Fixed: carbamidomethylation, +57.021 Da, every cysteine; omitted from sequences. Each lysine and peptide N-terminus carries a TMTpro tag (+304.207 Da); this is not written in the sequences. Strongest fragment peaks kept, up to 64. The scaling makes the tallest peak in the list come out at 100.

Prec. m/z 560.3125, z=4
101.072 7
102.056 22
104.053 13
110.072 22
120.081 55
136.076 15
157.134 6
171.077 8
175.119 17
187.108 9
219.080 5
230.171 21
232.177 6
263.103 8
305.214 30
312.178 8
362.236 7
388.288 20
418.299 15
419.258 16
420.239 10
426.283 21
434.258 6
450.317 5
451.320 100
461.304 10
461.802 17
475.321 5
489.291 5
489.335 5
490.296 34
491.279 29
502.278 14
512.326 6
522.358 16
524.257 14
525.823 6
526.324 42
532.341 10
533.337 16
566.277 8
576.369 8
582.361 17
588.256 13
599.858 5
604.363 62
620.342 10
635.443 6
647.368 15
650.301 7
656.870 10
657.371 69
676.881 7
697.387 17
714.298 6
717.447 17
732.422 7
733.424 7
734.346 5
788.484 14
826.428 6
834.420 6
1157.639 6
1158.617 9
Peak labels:
ion	m/z
y1 +K	451.320
y2 +M	582.361
y3 +D	697.387
y4 +E	826.428
b1 +N	419.258
b2²⁺ +K	426.283
b3²⁺ +A	461.802
b4²⁺ +E	526.324
b5²⁺ +F	599.858
b6²⁺ +D	657.371
imm E	102.056
imm M	104.053
imm F	120.081
cleaved tag	305.214
Peptide call: NKAEFDVEDMK
How sure: 99%
Mods: only the fixed ones
Cleavages seen: 10 of 10
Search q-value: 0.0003
Measured neutral mass: 2237.221 Da
Residues whose order the peaks leave open: none

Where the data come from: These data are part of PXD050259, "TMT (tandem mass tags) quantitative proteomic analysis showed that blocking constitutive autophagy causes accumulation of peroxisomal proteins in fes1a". Species sampled: Arabidopsis thaliana. Digestion of the proteins employed trypsin. Spectra were recorded on Q Exactive HF using HCD fragmentation.